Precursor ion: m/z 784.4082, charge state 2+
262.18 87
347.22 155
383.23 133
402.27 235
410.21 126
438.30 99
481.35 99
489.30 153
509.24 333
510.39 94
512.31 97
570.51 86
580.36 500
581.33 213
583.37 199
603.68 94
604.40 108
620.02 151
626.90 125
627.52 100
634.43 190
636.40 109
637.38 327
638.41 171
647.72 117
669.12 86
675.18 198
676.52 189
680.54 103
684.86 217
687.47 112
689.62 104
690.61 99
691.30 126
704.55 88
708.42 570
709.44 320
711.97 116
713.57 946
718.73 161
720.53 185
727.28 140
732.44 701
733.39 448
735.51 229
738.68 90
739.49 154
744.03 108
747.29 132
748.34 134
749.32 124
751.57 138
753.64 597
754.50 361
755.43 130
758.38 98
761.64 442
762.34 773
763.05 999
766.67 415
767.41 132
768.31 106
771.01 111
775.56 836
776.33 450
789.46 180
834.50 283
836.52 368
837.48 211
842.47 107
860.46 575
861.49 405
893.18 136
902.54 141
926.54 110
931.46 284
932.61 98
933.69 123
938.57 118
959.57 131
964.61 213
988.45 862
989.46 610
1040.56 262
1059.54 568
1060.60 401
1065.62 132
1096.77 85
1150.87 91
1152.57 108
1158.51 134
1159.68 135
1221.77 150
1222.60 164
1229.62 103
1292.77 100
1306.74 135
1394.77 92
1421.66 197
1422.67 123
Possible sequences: {"AAPVAVAGAAGGADAAAEK": "99%"}
Theoretical neutral mass: 1566.8002 Da | Precursor mass error: +1.1 ppm | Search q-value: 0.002 | From protein: Large ribosomal subunit protein bL12 (rplL, A6QEJ2) | Protein positions: 35-53 | Observed mass: 1566.802 Da | Order taken from the database: P3-V4, G12-A13
Explained peaks: 347.22 is y3; 410.21 is b5; 481.35 is a6; 489.30 is y5; 509.24 is b6; 510.39 is b6 isotope; 580.36 is b7; 581.33 is b7 isotope; 604.40 is y6; 637.38 is b8; 638.41 is b8 isotope; 708.42 is b9; 709.44 is b9 isotope; 713.57 is y17^2+; 732.44 is y8; 775.56 is p-H2O^2+; 789.46 is y9; 836.52 is b11; 837.48 is b11 isotope; 860.46 is y10; 861.49 is y10 isotope; 931.46 is y11; 932.61 is y11 isotope; 964.61 is b13; 988.45 is y12; 989.46 is y12 isotope; 1059.54 is y13; 1060.60 is y13 isotope; 1158.51 is y14; 1221.77 is b16; 1229.62 is y15; 1292.77 is b17; 1421.66 is b18; 1422.67 is b18 isotope

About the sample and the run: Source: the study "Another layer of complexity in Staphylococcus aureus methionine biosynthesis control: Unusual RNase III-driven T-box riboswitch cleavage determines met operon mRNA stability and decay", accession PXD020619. Organism: Staphylococcus aureus subsp. aureus str. Newman. Cleaved with trypsin. The technique used to fragment the peptides was CID. Expect fragment mass errors of up to 0.5 m/z.